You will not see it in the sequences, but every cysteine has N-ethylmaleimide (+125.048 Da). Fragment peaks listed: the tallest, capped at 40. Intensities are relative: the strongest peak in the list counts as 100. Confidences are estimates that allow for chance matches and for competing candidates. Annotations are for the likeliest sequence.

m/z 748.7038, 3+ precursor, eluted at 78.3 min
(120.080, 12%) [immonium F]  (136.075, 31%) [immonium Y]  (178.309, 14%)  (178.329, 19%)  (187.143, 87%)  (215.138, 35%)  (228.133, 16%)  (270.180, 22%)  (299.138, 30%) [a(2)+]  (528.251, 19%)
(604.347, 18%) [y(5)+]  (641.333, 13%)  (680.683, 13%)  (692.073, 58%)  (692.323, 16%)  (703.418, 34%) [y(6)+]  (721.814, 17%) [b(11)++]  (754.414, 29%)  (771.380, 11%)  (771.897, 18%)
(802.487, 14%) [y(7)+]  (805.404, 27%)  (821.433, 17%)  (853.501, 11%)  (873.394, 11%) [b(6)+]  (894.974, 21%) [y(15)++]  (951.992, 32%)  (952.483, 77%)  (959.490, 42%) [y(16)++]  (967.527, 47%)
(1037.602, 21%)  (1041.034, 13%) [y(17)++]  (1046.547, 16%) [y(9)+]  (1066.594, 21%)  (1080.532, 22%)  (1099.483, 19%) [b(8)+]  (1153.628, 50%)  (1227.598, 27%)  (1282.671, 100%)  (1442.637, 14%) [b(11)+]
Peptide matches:
* YYENRFPEVDEVVMVQVK [99%]
Theoretical neutral mass: 2243.0933 Da | Precursor error: -1.6 ppm | Explained intensity: 26% | Backbone bonds with an ion: 9 of 17 | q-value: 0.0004 | Precursor neutral mass: 2243.090 Da | Stretches of unproven order: N4-F6, P7-E8, D10-E11, M14-K18
Probable co-eluting peptide: TIESVNVIISMYK, charge 2, m/z 748.90; its peaks: b(2)+ = 215.138 | y(4)+ = 528.251 | y(5)+ = 641.333 | y(6)+ = 754.414 | y(8)+ = 967.527 | y(9)+ = 1066.594 | y(10)+ = 1153.628 | y(11)+ = 1282.671

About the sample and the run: Species listed for the study: Yarrowia lipolytica and Rhodotorula toruloides. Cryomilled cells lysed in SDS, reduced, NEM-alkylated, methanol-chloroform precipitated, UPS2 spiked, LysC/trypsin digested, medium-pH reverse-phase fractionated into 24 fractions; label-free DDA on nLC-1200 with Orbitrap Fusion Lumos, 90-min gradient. Recorded for this sample: strain: IFO0880; material: cells; method: label-free data-dependent acquisition, Orbitrap Fusion Lumos. The sample was digested using trypsin. Frag. method: HCD.